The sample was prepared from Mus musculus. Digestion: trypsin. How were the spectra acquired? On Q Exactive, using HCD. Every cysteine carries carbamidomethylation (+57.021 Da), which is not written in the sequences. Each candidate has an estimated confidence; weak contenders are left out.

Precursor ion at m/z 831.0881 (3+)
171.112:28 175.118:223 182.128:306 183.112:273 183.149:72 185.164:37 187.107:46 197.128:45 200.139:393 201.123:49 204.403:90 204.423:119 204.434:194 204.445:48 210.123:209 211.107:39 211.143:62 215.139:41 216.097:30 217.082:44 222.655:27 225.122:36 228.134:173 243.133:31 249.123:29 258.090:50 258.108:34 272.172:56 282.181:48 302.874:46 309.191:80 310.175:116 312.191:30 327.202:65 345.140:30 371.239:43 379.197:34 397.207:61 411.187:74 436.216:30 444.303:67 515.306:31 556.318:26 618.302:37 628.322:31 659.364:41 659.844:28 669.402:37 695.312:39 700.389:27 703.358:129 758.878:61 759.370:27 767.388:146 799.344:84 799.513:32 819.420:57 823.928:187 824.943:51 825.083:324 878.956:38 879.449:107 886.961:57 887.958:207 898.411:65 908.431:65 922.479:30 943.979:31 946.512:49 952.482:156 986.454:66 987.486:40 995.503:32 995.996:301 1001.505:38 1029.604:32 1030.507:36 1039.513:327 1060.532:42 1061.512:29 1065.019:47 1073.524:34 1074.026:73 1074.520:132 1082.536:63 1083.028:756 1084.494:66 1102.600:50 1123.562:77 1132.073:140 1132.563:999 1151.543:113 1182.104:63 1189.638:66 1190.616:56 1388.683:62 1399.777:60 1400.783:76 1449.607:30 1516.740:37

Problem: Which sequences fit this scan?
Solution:
#1 QVVSSSEQLQSCQ[Deamidated]TEIIELRR	99%

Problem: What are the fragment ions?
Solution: 175.118 y1, 444.303 y3, 222.655 y3^2+, 799.513 y6, 1029.604 y8, 515.306 y8^2+, 659.844 y10^2+, 703.358 y11^2+, 767.388 y12^2+, 823.928 y13^2+, 887.958 y14^2+, 952.482 y15^2+, 995.996 y16^2+, 1039.513 y17^2+, 1083.028 y18^2+, 1132.563 y19^2+, 1182.104 y20^2+, 228.134 b2, 327.202 b3, 556.318 y4-NH3, 669.402 y5-NH3, 1388.683 y11-NH3, 1516.740 y12-NH3, 758.878 y12-NH3^2+, 878.956 y14-H2O^2+, 879.449 y14-NH3^2+, 987.486 y16-NH3^2+, 1030.507 y17-H2O^2+, 1074.026 y18-H2O^2+, 1074.520 y18-NH3^2+, 1123.562 y19-H2O^2+, 210.123 b2-H2O, 211.107 b2-NH3, 309.191 b3-H2O, 310.175 b3-NH3, 397.207 b4-NH3, 200.139 a2, 825.083 prec-H2O^3+, 187.107 internal VS, 215.139 internal EI-CO, 216.097 internal QS, 217.082 internal SE, 225.122 internal EI-H2O, 243.133 internal EI, 258.108 internal EQ, 345.140 internal SEQ

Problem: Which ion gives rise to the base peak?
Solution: The identity of the m/z 1132.563 peak is y19^2+: the last 19 residues (VSSSEQLQSCQTEIIELRR), charge 2+.

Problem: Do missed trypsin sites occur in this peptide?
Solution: Missed cleavage count: 1; located after R20.

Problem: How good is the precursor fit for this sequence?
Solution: From the calculated m/z, 831.0867, an error of +1.6 ppm follows.